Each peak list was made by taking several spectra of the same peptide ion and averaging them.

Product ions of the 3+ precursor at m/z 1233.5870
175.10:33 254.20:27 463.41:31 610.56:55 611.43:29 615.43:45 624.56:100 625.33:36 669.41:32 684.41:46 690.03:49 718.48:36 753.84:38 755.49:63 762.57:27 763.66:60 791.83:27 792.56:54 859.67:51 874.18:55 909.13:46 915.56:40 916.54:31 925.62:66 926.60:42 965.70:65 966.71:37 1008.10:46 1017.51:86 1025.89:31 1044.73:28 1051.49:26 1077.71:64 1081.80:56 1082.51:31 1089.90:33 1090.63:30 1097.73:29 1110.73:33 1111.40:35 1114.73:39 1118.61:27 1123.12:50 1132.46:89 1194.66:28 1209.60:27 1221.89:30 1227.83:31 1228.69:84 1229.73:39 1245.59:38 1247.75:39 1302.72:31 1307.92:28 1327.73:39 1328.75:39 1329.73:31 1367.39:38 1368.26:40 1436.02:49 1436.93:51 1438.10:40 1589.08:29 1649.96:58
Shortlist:
- RPEEIGAGDQ[Deamidated]GHMFGYATDETPELMPLSHVLATK: 0.99
Molecular formula: C161H248N42O54S2; Calculated monoisotopic mass: 3697.7392 Da; Bond coverage: 9 of 33; Residues the ladder does not order: R1-P2, E3-I5, G6-D9, Q10-Y16, A17-D19, E20-T21, P22-E23, L24-M25, P26-L27, S28-K34
Peak assignments:
175.10 33 none
254.20 27 b_2+
463.41 31 b_9++
610.56 55 none
611.43 29 none
615.43 45 none
624.56 100 none
625.33 36 none
669.41 32 none
684.41 46 none
690.03 49 none
718.48 36 none
753.84 38 none
755.49 63 y_7+
762.57 27 none
763.66 60 none
791.83 27 none
792.56 54 b_15++ or b_8-H2O+
859.67 51 none
874.18 55 b_16++
909.13 46 none
915.56 40 none
916.54 31 none
925.62 66 b_9+
926.60 42 b_9+ 13C
965.70 65 y_9+
966.71 37 y_9+ 13C
1008.10 46 none
1017.51 86 b_19++
1025.89 31 y_29+++
1044.73 28 none
1051.49 26 none
1077.71 64 none
1081.80 56 none
1082.51 31 none
1089.90 33 none
1090.63 30 none
1097.73 29 none
1110.73 33 none
1111.40 35 none
1114.73 39 none
1118.61 27 none
1123.12 50 none
1132.46 89 b_21++
1194.66 28 none
1209.60 27 y_11+
1221.89 30 none
1227.83 31 precursor-H2O+++
1228.69 84 none
1229.73 39 none
1245.59 38 b_23++
1247.75 39 none
1302.72 31 none
1307.92 28 none
1327.73 39 none
1328.75 39 none
1329.73 31 none
1367.39 38 none
1368.26 40 none
1436.02 49 y_13+
1436.93 51 none
1438.10 40 none
1589.08 29 none
1649.96 58 none

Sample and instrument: The sample derives from Zea mays. Precursor fragmentation: HCD. The fragment scans are low resolution (about ±0.5 m/z).